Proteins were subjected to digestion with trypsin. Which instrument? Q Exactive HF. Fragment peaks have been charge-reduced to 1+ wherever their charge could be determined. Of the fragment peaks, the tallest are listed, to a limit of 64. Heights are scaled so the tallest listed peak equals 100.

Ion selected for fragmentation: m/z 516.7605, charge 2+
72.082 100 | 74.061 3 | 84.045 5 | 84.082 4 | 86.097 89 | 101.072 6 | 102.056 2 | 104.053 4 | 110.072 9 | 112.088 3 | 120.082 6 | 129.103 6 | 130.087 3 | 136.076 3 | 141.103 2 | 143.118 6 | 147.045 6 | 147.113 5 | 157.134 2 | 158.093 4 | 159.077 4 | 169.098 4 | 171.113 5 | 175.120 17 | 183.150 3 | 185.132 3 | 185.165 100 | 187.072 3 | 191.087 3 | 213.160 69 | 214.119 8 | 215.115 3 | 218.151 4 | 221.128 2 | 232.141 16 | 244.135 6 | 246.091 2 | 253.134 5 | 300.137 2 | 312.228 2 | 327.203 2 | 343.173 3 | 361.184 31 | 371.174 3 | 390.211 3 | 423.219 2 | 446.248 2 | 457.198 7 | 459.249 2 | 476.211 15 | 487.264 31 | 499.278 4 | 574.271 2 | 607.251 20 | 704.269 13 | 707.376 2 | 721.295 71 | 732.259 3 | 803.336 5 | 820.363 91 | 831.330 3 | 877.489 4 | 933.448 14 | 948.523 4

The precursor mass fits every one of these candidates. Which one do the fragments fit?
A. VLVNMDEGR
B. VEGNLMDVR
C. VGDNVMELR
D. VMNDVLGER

Best fit: A
Matched ions (b and y): 10 for A, 2 for B, 2 for C and 3 for D.

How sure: very strong, 99%
Peak identities: y_1 at 175.120 | y_2 at 232.141 | y_3 at 361.184 | y_4 at 476.211 | y_5 at 607.251 | y_6 at 721.295 | y_7 at 820.363 | y_8 at 933.448 | b_2 at 213.160 | b_3 at 312.228 | y_1-NH3 at 158.093 | y_2-NH3 at 215.115 | y_3-H2O at 343.173 | y_6-NH3 at 704.269 | y_7-NH3 at 803.336 | a_2 at 185.165 | int EG-CO at 159.077 | int EG at 187.072 | int VN at 214.119 | int NM at 246.091 | int LVN at 327.203 | V immonium at 72.082 | E-H2O immonium at 84.045 | L/I immonium at 86.097 | E immonium at 102.056 | M immonium at 104.053 | R-NH3 immonium at 112.088